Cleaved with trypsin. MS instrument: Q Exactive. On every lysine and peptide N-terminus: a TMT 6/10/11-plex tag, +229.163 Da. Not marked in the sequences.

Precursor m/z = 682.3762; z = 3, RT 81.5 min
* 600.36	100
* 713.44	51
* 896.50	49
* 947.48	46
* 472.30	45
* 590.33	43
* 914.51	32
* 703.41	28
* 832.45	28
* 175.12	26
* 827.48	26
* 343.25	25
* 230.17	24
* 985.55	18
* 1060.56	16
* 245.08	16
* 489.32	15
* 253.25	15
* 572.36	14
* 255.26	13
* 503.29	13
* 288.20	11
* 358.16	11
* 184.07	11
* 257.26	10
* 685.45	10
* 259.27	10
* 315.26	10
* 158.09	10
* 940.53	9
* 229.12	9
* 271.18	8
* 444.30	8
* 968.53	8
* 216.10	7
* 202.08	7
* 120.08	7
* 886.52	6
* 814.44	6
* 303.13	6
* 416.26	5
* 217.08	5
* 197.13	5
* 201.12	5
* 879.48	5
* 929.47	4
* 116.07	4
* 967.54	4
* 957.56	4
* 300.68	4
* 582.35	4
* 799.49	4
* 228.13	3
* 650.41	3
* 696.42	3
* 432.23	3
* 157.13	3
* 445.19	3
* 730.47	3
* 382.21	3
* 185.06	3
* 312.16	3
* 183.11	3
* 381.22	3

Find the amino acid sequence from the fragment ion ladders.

The uncharged mass of the precursor at m/z 682.3762 (3+) is 2044.107 Da.

y fragments, read from the C-terminus, starting with one water and one proton (19.018):
y1 175.12: +156.10 = R
y2 288.20: +113.08 = L/I
y3 416.26: +128.06 = Q
y4 503.29: +87.03 = S
y5 590.33: +87.04 = S
y6 703.41: +113.08 = L/I
y7 832.45: +129.04 = E
y8 947.48: +115.03 = D
y9 1060.56: +113.08 = L/I
From the last y ion to the intact peptide (MH+): 984.55 = a stretch that the mass alone does not identify

b fragments, read from the N-terminus, starting with one proton (1.007):
b1 343.25: +342.24 = L/I with the terminal +229.16
b2 472.30: +129.05 = E
b3 600.36: +128.06 = Q
b4 713.44: +113.08 = L/I
b5 827.48: +114.04 = N
b6 914.51: +87.03 = S
b7 985.55: +71.04 = A

Answer: the peptide is IEQLNSAIDEISSQLR, with calculated mass 2044.100 Da. These steps cannot tell L from I.

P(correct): 0.99
Interpreted peaks: 175.12: y1 | 288.20: y2 | 416.26: y3 | 503.29: y4 | 590.33: y5 | 703.41: y6 | 832.45: y7 | 947.48: y8 | 1060.56: y9 | 343.25: b1 | 472.30: b2 | 600.36: b3 | 713.44: b4 | 827.48: b5 | 914.51: b6 | 985.55: b7 | 158.09: y1-NH3 | 271.18: y2-NH3 | 814.44: y7-H2O | 929.47: y8-H2O | 582.35: b3-H2O | 696.42: b4-NH3 | 896.50: b6-H2O | 967.54: b7-H2O | 968.53: b7-NH3 | 315.26: a1 | 444.30: a2 | 572.36: a3 | 685.45: a4 | 799.49: a5 | 886.52: a6 | 957.56: a7 | 183.11: internal-IS-H2O | 184.07: internal-NS-H2O | 201.12: internal-IS | 202.08: internal-NS | 216.10: internal-SQ | 217.08: internal-DE-CO | 228.13: internal-LN | 229.12: internal-ID | 245.08: internal-DE | 303.13: internal-SSQ | 358.16: internal-IDE | 445.19: internal-DEIS | 230.17: intact tag